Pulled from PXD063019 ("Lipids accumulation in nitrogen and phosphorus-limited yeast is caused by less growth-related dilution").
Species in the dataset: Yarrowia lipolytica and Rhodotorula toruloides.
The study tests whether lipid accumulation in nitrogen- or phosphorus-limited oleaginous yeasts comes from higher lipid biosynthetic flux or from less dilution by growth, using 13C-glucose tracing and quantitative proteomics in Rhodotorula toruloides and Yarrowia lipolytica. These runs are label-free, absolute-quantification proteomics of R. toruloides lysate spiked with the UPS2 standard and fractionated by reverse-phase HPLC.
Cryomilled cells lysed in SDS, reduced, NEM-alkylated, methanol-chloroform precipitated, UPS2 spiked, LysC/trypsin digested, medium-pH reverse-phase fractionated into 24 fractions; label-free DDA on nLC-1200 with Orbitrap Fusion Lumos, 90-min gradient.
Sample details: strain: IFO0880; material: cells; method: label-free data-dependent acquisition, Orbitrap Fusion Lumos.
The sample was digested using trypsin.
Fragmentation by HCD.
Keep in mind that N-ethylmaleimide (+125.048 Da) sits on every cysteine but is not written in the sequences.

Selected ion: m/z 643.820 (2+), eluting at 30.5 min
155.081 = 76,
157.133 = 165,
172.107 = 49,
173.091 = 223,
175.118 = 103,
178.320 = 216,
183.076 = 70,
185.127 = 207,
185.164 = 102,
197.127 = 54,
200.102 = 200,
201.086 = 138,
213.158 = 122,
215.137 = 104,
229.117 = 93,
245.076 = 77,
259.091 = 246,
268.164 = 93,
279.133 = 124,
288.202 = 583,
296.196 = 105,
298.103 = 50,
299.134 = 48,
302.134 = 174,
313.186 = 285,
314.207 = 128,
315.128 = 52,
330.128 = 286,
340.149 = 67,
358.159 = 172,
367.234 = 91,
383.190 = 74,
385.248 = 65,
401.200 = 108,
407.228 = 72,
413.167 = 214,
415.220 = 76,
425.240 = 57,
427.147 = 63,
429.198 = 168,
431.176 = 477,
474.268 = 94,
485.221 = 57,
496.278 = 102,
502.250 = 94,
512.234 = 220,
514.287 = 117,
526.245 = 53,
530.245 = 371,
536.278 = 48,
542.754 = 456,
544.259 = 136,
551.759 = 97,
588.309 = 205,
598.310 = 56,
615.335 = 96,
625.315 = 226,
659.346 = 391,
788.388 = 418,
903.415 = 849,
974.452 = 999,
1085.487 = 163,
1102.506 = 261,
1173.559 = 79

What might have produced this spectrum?
LAQADEANADLR
Assignment confidence: 0.99
Runners-up: nothing close

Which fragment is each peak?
[(157.133, "a2+"), (172.107, "AQ-CO internal"), (173.091, "EA-CO internal"), (175.118, "y1+"), (183.076, "EA-H2O internal"), (185.127, "b2+"), (200.102, "AQ internal"), (201.086, "EA internal"), (229.117, "DL internal"), (245.076, "DE internal"), (288.202, "y2+"), (313.186, "b3+"), (315.128, "QAD internal"), (474.268, "y4+"), (542.754, "y10-H2O++"), (551.759, "y10++"), (588.309, "y5+"), (659.346, "y6+"), (788.388, "y7+"), (903.415, "y8+"), (974.452, "y9+"), (1085.487, "y10-NH3+"), (1102.506, "y10+")]

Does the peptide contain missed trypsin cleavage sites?
Missed sites: 0.

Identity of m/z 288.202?
At m/z 288.202 the ion is y2+, which denotes the last 2 residues (LR), charge 1+.

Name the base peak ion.
m/z 974.452 corresponds to y9+, i.e. the last 9 residues (ADEANADLR), charge 1+.

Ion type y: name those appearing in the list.
y1, y2, y4, y5, y6, y7, y8, y9 and y10.